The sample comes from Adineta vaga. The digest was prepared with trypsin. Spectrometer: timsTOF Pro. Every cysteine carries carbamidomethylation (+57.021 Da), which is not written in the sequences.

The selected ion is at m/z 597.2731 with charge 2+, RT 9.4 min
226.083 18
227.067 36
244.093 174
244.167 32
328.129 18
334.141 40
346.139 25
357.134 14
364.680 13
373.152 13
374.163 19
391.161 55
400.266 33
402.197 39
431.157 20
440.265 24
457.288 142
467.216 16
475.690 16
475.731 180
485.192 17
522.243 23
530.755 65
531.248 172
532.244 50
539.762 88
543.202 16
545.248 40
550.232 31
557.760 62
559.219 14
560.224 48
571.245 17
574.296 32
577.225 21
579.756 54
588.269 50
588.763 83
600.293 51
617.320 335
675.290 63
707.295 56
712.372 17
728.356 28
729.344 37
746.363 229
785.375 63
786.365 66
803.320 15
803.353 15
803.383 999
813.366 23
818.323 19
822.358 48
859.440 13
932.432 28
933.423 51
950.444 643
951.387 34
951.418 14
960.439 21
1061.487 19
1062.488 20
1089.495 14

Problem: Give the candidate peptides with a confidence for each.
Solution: DQFGECGRPK 0.99

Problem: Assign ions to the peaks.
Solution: 803.383 y7+, 950.444 y8+, 617.320 y5+, 746.363 y6+, 475.731 y8++, 244.093 b2+, 531.248 y9-NH3++, 457.288 y4+, 539.762 y9++, 588.763 p-NH3++, 786.365 y7-NH3+, 530.755 y9-H2O++, 785.375 y7-H2O+, 391.161 b3+, 933.423 y8-NH3+, 600.293 y5-NH3+, 588.269 p-H2O++, 334.141 FGE internal, 402.197 y7++, 729.344 y6-NH3+, 227.067 b2-NH3+, 400.266 y3+, 244.167 y2+, 728.356 y6-H2O+, 932.432 y8-H2O+, 440.265 y4-NH3+, 577.225 b5+, 1062.488 y9-NH3+ iso1, 431.157 b4-NH3+, 1061.487 y9-NH3+, 374.163 CGR internal, 226.083 b2-H2O+, 475.690 b8++, 467.216 y8-NH3++, 559.219 b5-H2O+, 373.152 b3-H2O+, 364.680 y6-H2O++

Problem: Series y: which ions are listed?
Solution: y2, y3, y4, y5, y6, y7, y8 and y9.

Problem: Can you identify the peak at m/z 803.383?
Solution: The signal at m/z 803.383 corresponds to y7+, namely the last 7 residues (GECGRPK), charge 1+.